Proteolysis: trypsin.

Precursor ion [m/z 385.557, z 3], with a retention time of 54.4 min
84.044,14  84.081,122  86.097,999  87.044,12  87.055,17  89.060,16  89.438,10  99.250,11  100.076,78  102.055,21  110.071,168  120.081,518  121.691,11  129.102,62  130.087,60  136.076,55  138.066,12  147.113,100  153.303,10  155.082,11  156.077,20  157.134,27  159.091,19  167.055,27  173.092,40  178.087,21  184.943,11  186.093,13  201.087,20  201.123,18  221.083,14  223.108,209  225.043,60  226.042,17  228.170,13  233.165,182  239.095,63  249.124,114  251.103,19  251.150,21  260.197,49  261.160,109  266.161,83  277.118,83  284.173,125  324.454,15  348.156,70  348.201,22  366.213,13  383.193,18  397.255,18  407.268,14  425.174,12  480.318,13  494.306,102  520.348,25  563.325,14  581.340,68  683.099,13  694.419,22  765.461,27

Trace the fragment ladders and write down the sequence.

The precursor sits at m/z 385.557 with charge 3+, so the neutral mass is 1153.649 Da.

y series, read from the C-terminus, beginning at water plus a proton (19.018):
y1 147.113: +128.095 = K
y2 284.173: +137.060 = H
y3 397.255: +113.082 = L/I
y4 494.306: +97.051 = P
y5 581.340: +87.034 = S
y6 694.419: +113.079 = L/I
y7 765.461: +71.042 = A
From the last y ion to the intact peptide (MH+): 389.20 = a gap, not read here

From these steps alone: <389.20>ALSPLHK. Read L as L or I.

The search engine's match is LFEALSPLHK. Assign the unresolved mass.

LFE accounts for the 389.20 gap (calc. 389.195).
Whole peptide: calculated 1153.650 Da, measured 1153.649.

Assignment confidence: 99%
Labelled peaks: immonium E-H2O (84.044), immonium K-NH3 (84.081), immonium L/I (86.097), immonium E (102.055), immonium H (110.071), immonium F (120.081), y1-H2O (129.102), y1-NH3 (130.087), y1 (147.113), int. EA-CO (173.092), int. EA (201.087), int. LS (201.123), a2 (233.165), int. FE-CO (249.124), int. LH (251.150), b2 (261.160), y2-H2O (266.161), int. FE (277.118), y2 (284.173), int. FEA (348.156), int. PLH (348.201), y3 (397.255), y4 (494.306), y5-H2O (563.325), y5 (581.340), y6 (694.419), y7 (765.461)